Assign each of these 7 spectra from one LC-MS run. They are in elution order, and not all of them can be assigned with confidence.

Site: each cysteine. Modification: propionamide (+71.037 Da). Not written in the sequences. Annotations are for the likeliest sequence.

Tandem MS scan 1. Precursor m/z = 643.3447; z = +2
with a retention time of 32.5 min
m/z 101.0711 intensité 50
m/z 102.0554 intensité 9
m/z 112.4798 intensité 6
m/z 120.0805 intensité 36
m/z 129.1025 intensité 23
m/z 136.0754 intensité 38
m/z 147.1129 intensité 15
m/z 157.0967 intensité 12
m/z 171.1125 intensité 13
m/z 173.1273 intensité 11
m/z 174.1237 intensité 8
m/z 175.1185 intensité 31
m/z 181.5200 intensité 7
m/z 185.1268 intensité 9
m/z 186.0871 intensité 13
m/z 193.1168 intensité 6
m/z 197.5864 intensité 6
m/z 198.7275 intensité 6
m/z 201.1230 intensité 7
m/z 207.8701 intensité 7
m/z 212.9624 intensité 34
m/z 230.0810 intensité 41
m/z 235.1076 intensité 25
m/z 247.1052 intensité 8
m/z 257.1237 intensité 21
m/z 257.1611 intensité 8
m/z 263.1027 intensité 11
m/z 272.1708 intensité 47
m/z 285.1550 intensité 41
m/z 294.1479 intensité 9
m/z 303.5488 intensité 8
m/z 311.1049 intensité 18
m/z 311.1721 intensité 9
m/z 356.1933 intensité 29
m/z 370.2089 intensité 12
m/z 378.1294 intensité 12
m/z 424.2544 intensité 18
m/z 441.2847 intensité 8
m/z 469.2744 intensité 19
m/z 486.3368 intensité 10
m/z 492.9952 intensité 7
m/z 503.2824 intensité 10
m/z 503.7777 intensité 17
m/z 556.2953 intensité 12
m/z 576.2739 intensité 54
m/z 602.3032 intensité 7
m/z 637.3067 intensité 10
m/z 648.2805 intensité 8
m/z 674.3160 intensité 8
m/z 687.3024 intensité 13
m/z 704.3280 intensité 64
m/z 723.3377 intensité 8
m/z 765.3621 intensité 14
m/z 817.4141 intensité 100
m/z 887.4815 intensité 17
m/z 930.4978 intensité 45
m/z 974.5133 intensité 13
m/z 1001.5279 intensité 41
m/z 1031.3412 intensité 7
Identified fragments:
mz,ion
120.0805,F immonium
175.1185,y1
257.1611,a3
285.1550,b3
356.1933,b4
556.2953,b10++
930.4978,y7
974.5133,b9
1001.5279,y8
Sequences that fit:
#1 NGLAFCAILHR, outside chance, 30%

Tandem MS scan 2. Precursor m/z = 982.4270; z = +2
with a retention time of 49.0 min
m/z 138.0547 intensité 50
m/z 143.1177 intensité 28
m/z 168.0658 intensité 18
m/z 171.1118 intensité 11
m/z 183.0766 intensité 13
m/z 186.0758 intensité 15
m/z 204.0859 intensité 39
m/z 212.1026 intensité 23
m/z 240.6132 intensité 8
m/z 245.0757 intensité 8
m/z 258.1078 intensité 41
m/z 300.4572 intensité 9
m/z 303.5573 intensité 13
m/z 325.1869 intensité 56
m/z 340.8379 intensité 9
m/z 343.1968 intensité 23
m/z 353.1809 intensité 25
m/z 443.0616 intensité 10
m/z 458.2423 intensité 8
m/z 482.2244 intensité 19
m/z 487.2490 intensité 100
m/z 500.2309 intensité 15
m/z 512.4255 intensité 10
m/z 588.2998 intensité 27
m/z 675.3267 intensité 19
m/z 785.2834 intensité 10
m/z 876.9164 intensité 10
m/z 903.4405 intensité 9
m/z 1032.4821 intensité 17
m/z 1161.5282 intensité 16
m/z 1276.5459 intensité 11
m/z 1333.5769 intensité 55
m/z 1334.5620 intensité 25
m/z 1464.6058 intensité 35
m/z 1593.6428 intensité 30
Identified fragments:
mz,ion
143.1177,internal-GI-CO
171.1118,internal-GI
183.0766,b2-H2O
212.1026,internal-PN
245.0757,internal-DE
258.1078,b3
353.1809,b4-H2O
482.2244,b5-H2O
487.2490,y4
500.2309,b5
588.2998,y5
675.3267,y6
903.4405,y8
1032.4821,y9
1161.5282,y10
1276.5459,y11
1333.5769,y12
1464.6058,y13
1593.6428,y14
Sequences that fit:
#1 EAGIEMGDEEDLSTPNEK, secure, 99%
Molecular formula: C79H126N20O36S | Taxon: Bos taurus

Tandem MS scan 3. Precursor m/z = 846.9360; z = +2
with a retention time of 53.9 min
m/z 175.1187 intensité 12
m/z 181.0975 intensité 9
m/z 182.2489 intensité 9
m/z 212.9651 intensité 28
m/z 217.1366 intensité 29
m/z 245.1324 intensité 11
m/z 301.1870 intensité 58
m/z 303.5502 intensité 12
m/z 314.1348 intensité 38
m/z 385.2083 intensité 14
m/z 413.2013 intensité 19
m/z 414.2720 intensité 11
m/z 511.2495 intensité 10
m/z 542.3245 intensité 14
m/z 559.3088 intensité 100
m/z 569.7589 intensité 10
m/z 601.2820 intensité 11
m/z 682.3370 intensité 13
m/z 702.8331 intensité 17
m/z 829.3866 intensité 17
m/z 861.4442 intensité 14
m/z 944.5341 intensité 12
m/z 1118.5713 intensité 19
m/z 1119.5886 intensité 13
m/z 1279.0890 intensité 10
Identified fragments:
mz,ion
217.1366,a2
245.1324,b2
301.1870,y3
414.2720,y4
542.3245,y5
944.5341,y9
1118.5713,y10
Sequences that fit:
#1 MLSSGVCTSTIQLPGK, probable, 90%
Molecular formula: C71H125N19O24S2 | Taxon: Bos taurus

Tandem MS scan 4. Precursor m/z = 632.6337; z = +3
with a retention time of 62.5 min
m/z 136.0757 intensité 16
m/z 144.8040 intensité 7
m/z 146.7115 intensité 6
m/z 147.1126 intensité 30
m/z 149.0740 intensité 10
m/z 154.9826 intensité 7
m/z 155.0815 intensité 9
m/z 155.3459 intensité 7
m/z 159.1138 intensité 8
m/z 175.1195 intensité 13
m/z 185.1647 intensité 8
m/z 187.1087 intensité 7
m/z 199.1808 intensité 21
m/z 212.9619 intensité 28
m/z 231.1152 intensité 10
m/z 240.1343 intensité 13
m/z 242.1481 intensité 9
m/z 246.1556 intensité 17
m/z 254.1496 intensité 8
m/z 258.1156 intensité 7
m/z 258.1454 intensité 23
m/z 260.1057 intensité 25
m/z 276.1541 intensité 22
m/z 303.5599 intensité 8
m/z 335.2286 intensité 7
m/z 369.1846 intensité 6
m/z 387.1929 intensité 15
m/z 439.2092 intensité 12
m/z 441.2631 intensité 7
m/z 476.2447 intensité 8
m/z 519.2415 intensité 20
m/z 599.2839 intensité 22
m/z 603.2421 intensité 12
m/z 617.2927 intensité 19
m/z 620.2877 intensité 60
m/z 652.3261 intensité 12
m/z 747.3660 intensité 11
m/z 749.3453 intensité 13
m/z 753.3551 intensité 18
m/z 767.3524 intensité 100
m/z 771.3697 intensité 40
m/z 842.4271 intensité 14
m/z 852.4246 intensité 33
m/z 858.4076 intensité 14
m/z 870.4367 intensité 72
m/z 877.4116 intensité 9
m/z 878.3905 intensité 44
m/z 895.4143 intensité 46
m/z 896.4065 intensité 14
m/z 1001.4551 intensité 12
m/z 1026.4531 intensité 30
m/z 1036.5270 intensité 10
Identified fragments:
mz,ion
147.1126,y1
155.0815,internal-PG
231.1152,internal-VM
240.1343,b2
254.1496,internal-PGV
258.1454,y2-H2O
260.1057,internal-MQ
276.1541,y2
439.2092,y7-H2O++
519.2415,y4
599.2839,b5-H2O
617.2927,b5
620.2877,y5
749.3453,y6-H2O
753.3551,b7-H2O
767.3524,y6
771.3697,b7
852.4246,b8-H2O
870.4367,b8
877.4116,y7-H2O
878.3905,y7-NH3
895.4143,y7
1026.4531,y8
Sequences that fit:
#1 [Gln->pyro-Glu]-QKFETPGVMQFTNEEK, secure, 99%
Molecular formula: C84H126N20O28S

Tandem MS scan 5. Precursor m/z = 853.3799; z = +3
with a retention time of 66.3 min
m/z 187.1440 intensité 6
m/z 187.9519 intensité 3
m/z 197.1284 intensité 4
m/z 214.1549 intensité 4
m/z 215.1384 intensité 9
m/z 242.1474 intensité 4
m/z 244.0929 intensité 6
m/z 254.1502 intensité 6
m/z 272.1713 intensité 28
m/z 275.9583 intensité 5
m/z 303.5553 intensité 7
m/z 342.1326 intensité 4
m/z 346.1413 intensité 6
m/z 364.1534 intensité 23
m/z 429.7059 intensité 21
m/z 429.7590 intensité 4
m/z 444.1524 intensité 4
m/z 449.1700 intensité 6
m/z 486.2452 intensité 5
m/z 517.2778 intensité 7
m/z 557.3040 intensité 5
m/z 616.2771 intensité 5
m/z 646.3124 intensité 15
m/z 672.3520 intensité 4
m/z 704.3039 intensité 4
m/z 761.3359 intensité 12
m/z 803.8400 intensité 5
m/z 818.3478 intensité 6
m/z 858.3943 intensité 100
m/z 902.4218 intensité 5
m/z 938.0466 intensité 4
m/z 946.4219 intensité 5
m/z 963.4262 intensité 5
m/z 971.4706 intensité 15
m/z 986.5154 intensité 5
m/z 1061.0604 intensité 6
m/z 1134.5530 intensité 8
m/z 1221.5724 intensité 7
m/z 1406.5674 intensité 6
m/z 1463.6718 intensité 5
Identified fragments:
mz,ion
214.1549,internal-LQ-CO
242.1474,internal-LQ
244.0929,internal-DQ
429.7059,y7++
449.1700,b4
486.2452,y8++
517.2778,y4
646.3124,y5
761.3359,y6
818.3478,b7-NH3
858.3943,y7
946.4219,b8-NH3
963.4262,b8
971.4706,y8
1134.5530,y9
1221.5724,y10
1406.5674,b12-H2O
Sequences that fit:
#1 NGNYCVLQMDQSYIPDENEVR, probable, 90%
Molecular formula: C107H164N30O39S2 | Taxon: Bos taurus

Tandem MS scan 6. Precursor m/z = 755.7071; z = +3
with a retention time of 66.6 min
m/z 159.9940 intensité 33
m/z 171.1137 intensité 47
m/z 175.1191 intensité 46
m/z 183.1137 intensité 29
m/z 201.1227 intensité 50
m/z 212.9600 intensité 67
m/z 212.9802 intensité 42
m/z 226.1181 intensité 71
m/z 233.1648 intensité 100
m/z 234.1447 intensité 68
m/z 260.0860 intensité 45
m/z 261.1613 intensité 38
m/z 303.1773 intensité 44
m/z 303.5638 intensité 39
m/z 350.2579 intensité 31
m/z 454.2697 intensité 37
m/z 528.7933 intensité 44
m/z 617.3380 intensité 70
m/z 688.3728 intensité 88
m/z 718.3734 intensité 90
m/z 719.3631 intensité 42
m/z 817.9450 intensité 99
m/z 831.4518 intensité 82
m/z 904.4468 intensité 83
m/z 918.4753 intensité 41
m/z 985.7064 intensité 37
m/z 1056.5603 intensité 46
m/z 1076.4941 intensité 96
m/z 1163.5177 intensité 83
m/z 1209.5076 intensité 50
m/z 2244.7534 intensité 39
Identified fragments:
mz,ion
171.1137,b2
175.1191,y1
260.0860,internal-SGD
303.1773,y2
617.3380,y5
688.3728,y6
904.4468,y8
1076.4941,y10
1163.5177,y11
Sequences that fit:
#1 AVTCIDLTTLSGDDTASNIQR, probable, 90%
Molecular formula: C92H157N27O37S | Taxon: Bos taurus

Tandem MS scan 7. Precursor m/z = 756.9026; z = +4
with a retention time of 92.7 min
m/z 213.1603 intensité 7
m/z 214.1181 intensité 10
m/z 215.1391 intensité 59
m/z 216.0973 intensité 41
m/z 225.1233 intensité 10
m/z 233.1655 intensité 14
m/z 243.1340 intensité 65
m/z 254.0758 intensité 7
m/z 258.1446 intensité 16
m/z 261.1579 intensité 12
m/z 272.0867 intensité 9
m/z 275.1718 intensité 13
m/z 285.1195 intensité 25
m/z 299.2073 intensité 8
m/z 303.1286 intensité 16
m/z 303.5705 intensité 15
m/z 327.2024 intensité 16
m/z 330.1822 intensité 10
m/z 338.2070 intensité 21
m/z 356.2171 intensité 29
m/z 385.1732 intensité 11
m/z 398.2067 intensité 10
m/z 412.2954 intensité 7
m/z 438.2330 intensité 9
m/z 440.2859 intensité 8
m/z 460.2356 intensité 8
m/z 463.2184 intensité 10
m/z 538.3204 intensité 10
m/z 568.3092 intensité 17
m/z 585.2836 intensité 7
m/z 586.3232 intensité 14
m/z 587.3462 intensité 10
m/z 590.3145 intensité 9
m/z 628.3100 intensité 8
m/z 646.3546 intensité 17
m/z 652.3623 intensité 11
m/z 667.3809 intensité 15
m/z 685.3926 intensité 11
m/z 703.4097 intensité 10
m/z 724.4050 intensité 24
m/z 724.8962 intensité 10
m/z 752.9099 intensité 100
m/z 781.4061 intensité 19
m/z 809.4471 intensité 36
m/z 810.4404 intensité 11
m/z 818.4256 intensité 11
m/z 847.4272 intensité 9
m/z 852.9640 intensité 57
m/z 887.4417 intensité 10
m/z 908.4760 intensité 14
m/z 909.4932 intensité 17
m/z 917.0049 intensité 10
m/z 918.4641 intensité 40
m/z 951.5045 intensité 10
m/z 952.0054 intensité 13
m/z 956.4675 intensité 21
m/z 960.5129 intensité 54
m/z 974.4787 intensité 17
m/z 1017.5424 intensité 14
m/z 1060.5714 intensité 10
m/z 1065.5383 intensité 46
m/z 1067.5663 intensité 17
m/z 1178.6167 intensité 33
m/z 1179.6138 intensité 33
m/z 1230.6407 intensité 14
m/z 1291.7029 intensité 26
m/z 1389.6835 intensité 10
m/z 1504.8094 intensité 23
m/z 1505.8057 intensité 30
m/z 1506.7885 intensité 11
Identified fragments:
mz,ion
213.1603,internal-VI
214.1181,internal-GGV
215.1391,a2
216.0973,internal-SQ
225.1233,b2-H2O
233.1655,internal-LF-CO
243.1340,b2
258.1446,y2-NH3
261.1579,internal-LF
275.1718,y2
285.1195,internal-SQS-H2O
303.1286,internal-SQS
327.2024,internal-IGGV
338.2070,b3-H2O
356.2171,b3
438.2330,y3
463.2184,internal-FTVD
586.3232,b5-H2O
646.3546,y10++
652.3623,y5
685.3926,b6-H2O
703.4097,b6
724.4050,y12++
752.9099,y13++
781.4061,y6
809.4471,y14++
818.4256,b7
852.9640,y15++
887.4417,b8-H2O
908.4760,y16-NH3++
917.0049,y16++
918.4641,y7
951.5045,y17-H2O++
952.0054,y17-NH3++
960.5129,y17++
974.4787,b9-H2O
1060.5714,y19++
1065.5383,y8
1178.6167,y9
1179.6138,y9 M+1
1291.7029,y10
1389.6835,b13-H2O
1504.8094,y13
1505.8057,y13 M+1
Sequences that fit:
#1 ELLFTVDSSISQSIGGVILFHETLYQK, secure, 99%
Molecular formula: C139H218N32O43 | Taxon: Bos taurus

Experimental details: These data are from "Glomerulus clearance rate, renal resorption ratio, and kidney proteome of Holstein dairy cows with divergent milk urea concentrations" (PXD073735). Material from Bos taurus was analysed. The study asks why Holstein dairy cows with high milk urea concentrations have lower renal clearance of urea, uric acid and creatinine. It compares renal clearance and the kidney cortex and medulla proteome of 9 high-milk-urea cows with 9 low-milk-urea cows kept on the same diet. Sample conditions: strain: German Holstein; material: kidney cortex and medulla; medium: total mixed ration, 15% crude protein. Peptides were generated by digestion with trypsin. The data come from Q Exactive HF.